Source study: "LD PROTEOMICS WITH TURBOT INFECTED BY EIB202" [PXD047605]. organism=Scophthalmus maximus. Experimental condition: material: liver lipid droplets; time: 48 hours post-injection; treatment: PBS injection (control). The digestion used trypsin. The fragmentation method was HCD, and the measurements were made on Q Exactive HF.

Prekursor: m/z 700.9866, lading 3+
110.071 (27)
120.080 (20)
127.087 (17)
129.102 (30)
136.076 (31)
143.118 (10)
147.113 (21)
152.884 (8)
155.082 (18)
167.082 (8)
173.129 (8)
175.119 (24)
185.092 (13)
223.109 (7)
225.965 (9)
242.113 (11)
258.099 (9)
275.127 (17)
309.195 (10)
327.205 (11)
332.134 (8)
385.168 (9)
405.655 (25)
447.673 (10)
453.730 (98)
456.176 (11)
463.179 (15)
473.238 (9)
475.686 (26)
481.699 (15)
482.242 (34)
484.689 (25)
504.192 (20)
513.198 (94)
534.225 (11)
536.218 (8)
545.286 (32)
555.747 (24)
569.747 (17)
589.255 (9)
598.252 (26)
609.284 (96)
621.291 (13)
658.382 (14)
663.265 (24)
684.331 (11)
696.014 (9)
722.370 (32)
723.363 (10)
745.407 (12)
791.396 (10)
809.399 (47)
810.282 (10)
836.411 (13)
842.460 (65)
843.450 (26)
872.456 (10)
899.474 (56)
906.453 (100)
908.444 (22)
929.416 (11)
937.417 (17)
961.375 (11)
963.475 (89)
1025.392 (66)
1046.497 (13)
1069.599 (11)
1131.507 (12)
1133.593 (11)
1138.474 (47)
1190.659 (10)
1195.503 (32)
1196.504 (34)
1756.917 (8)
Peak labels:
175.119 y1 +R
609.284 y5
722.370 y6 +I
809.399 y7 +S
906.453 y8 +P
453.730 y8++
963.475 y9 +G
482.242 y9++
275.127 b2 +HH
534.225 b4 +QM
663.265 b5 +E
332.134 b5++
405.655 b6++ +M(+15.99)
456.176 b7++ +T
484.689 b8++ +G
1025.392 b9 +G
513.198 b9++
1138.474 b10 +L
569.747 b10++
1195.503 b11 +G
598.252 b11++
545.286 y5-CH4SO
745.407 y7-CH4SO
791.396 y7-H2O
842.460 y8-CH4SO
899.474 y9-CH4SO
473.238 y9-H2O++
385.168 b3-H2O
475.686 b8-H2O++
504.192 b9-H2O++
589.255 b11-H2O++
127.087 int(GP-CO)
155.082 int(GP)
167.082 int(PS-H2O)
185.092 int(PS)
242.113 int(GPS)
110.071 Imm-H
1196.504 b11 13C
Top candidate: HHQMEM(+15.99)TGGLGPSIGMVM(+15.99)R
Reliability: 0.55
Next best: HHQMEM(+15.99)TGGLGPSIGM(+15.99)VMR - 0.40
The site of the modification is ambiguous.
Precursor neutral mass: 2099.938 Da